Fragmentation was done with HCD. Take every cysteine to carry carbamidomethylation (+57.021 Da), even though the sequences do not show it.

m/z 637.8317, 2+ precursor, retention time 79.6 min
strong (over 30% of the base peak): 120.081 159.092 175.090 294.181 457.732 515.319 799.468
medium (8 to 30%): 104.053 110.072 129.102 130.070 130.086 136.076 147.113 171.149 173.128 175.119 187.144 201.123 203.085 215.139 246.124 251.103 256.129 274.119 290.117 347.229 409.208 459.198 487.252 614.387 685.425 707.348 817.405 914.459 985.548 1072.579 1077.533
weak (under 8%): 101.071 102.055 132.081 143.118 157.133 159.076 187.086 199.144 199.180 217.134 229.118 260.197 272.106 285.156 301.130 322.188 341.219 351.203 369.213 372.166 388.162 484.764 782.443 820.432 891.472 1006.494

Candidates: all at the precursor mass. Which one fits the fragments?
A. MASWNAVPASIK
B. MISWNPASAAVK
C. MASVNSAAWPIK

A
Ion matches (b and y): 11 for A, 2 for B and 6 for C.

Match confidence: 99%
Fragment assignments:
  147.113 y1
  260.197 y2
  347.229 y3
  515.319 y5
  614.387 y6
  685.425 y7
  799.468 y8
  985.548 y9
  1072.579 y10
  203.085 b2
  290.117 b3
  129.102 y1-H2O
  130.086 y1-NH3
  782.443 y8-NH3
  484.764 y9-NH3^2
  272.106 b3-H2O
  175.090 a2
  159.076 internal AS
  173.128 internal SI-CO
  201.123 internal SI
  246.124 internal SW-CO
  256.129 internal PAS
  274.119 internal SW
  285.156 internal NAV
  301.130 internal WN
  369.213 internal PASI
  372.166 internal WNA
  388.162 internal SWN
  459.198 internal ASWN
  104.053 Imm-M
  159.092 Imm-W